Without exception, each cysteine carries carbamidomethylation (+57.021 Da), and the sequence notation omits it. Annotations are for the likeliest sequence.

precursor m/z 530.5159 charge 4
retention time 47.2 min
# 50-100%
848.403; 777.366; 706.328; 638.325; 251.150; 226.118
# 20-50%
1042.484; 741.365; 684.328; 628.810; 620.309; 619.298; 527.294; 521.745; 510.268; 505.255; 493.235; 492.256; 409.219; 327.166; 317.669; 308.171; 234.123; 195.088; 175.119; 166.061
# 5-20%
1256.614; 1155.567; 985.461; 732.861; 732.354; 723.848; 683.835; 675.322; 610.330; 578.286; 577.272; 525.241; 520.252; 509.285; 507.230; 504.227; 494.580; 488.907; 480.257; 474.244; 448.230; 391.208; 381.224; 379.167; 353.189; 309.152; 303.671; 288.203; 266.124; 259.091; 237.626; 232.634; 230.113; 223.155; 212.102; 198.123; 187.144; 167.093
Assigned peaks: int. HG-CO = 167.093, y1 = 175.119, int. HG = 195.088, int. QP-CO = 198.123, int. TQ-H2O = 212.102, a2 = 223.155, int. QP = 226.118, int. TQ = 230.113, b2 = 251.150, int. GHA = 266.124, y2 = 288.203, b3 = 308.171, int. TQP-H2O = 309.152, int. TQP = 327.166, a4 = 381.224, b4-H2O = 391.208, b4 = 409.219, y3 = 448.230, b5-H2O = 492.256, y9++ = 493.235, y14+++ = 494.580, y4 = 505.255, b5 = 510.268, y10++ = 521.745, y11++ = 578.286, a6 = 610.330, y5 = 619.298, b6-H2O = 620.309, y12++ = 628.810, b6 = 638.325, y13-H2O++ = 683.835, y13-NH3++ = 684.328, y6 = 706.328, y14-H2O++ = 732.354, y14-H2O++ isotope = 732.861, y14++ = 741.365, y7 = 777.366, y8 = 848.403, y9 = 985.461, y10 = 1042.484, y11 = 1155.567, y12 = 1256.614
Assignment: IHGTTQPQTIGHAASNGCIR
Estimated confidence: 99%
Modified residues: only the fixed ones; Elemental formula: C87H143N31O29S; Calculated mass: 2118.0389 Da; Precursor error: -2.1 ppm; Bond coverage: 17 of 19; From protein: ErfK/YbiS/YcfS/YnhG family protein/Tat domain protein (SPO0438, Q5LWA4); Order not fixed by the main ion series: I1-H2, P7-Q8

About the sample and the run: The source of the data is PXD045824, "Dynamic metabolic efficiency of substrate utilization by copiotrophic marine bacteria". Species listed for the study: Alteromonas macleodii and Ruegeria pomeroyi DSS-3. Experimental condition: strain: DSS-3; material: cells; medium: acetate. The protein sample was treated with trypsin for digestion. Mass spectrometer: Orbitrap Fusion.